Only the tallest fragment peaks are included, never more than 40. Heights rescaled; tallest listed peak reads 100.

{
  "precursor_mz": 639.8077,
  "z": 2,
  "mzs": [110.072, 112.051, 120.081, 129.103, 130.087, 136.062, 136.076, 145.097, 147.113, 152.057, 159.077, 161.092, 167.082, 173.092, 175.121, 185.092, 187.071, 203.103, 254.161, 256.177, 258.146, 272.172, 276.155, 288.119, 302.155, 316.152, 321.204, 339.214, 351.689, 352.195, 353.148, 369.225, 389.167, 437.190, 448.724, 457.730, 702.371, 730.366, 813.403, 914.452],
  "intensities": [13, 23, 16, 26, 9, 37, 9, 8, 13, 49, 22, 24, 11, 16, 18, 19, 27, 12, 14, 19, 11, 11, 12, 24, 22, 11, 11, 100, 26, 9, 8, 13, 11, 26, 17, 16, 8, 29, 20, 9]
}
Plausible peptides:
- RVT[Phospho]PPVTTADAA (moderate)
Measured neutral mass: 1277.601 Da
Fragment annotation: b3-H3PO4 at 339.214; b6 at 730.366; b3 at 437.190; int(TAD) at 288.119; y2 at 161.092; b7-H2O at 813.403; b2 at 256.177; b8-H2O²⁺ at 457.730; int(TTAD) at 389.167; b8-H2O at 914.452; a6 at 702.371

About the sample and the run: Biological source: Neurospora crassa. Recorded for this sample: strain: FGSC 2489; genotype: wild type; medium: Vogel's salts, pre-grown on 2% sucrose; treatment: D-galacturonic acid + L-rhamnose; dose: 1 mM each; time: 2 minute; extract: IMAC phosphopeptide enrichment. Proteolysis: trypsin. Instrument = Q Exactive.